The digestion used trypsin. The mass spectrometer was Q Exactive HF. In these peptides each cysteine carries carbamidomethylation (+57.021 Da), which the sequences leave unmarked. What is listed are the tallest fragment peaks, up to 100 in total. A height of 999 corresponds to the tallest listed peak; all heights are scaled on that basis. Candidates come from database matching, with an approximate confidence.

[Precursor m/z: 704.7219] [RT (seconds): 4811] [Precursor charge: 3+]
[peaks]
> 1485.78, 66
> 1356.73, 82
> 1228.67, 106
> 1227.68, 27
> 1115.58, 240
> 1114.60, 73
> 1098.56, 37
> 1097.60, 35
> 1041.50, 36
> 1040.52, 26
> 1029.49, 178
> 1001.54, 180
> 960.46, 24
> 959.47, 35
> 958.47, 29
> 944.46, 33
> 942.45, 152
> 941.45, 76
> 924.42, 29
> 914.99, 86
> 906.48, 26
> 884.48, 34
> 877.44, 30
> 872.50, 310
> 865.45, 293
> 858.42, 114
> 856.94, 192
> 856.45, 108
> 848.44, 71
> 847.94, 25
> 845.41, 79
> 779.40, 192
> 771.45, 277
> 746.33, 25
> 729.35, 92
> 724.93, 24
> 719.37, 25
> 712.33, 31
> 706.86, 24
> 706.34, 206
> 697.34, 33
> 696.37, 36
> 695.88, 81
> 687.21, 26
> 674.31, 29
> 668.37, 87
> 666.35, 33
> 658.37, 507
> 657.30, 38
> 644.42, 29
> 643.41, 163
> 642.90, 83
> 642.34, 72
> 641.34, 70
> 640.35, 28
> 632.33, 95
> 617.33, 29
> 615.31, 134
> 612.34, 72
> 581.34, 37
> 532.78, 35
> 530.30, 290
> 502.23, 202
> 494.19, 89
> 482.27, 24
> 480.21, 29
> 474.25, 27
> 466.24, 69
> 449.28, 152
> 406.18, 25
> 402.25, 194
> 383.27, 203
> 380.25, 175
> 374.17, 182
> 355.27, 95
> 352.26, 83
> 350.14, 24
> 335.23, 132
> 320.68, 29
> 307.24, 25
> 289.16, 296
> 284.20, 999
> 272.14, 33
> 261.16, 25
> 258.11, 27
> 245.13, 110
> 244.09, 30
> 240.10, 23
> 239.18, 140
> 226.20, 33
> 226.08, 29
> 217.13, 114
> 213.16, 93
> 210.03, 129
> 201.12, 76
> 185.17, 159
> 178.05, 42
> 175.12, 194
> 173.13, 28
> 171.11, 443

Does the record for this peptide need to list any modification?
Yep: deamidation on Q11.

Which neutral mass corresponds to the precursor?
2111.144 Da, obtained as 3 × (m/z − 1.00728).

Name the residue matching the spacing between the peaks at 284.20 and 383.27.
Gap: 99.07 | Match: valine (V) | Residue mass: 99.07

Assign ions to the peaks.
b3 at 284.20, y5 at 658.37, b2 at 171.11, y7 at 872.50, y2 at 289.16, y14(2+) at 865.45, y4 at 530.30, y6 at 771.45, y9 at 1115.58, b4 at 383.27, PFEQ internal at 502.23, y1 at 175.12, y3 at 402.25, y14-NH3(2+) at 856.94, PFE internal at 374.17, y8 at 1001.54, VI-CO internal at 185.17, PFEQL internal at 615.31, PF-CO internal at 217.13, PF internal at 245.13, y14-H2O(2+) at 856.45, y10 at 1228.67, a4 at 355.27, VI internal at 213.16, y15(2+) at 914.99, y11 at 1356.73, y5-NH3 at 641.34, y12 at 1485.78, y9-NH3 at 1098.56, b8 at 884.48, y2-NH3 at 272.14, NQ(deam) internal at 244.09, EQ internal at 258.11, y15-NH3(2+) at 906.48, EQ-H2O internal at 240.10

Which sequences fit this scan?
AVIVPFEQLNQ(deam)TLQQINR
Match confidence: fairly high

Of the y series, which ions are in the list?
y1, y2, y3, y4, y5, y6, y7, y8, y9, y10, y11, y12, y14 and y15.

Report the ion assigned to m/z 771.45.
m/z 771.45 represents y6, namely the last 6 residues (LQQINR), charge 1+.